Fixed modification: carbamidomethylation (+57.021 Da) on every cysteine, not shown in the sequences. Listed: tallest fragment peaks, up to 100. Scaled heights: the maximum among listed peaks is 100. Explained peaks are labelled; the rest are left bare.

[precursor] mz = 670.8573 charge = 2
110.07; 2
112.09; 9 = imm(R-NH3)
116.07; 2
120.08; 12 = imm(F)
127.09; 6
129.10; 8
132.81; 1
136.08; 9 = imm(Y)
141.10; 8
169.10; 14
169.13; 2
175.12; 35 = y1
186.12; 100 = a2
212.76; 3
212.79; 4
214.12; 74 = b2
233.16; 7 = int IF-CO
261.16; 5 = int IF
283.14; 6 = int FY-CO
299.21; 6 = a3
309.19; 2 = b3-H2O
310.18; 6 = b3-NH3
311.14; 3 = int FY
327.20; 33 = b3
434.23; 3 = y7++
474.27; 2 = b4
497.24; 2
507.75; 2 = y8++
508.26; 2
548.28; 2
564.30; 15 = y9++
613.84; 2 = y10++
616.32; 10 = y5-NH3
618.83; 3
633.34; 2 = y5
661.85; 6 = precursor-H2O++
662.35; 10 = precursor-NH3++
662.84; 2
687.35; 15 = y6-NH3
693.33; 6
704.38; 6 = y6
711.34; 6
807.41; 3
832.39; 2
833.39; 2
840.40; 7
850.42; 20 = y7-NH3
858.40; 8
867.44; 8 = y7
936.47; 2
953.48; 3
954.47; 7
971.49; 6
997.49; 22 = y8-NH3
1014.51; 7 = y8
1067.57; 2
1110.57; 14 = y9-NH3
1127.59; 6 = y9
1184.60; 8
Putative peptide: NVIFYATSNRR (50%) / NVLFYATSNRR (50%)
I/L variants: identical fragment masses.

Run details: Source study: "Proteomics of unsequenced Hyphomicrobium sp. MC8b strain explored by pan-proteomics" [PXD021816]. The sample was sourced from Hyphomicrobium sp. MC8b. Recorded for this sample: strain: MC8b; material: cells; medium: mineral minimal medium; time: exponential phase; genome: PRJEB40967. Proteolysis was carried out with trypsin. Mass spectrometer used: Q Exactive HF.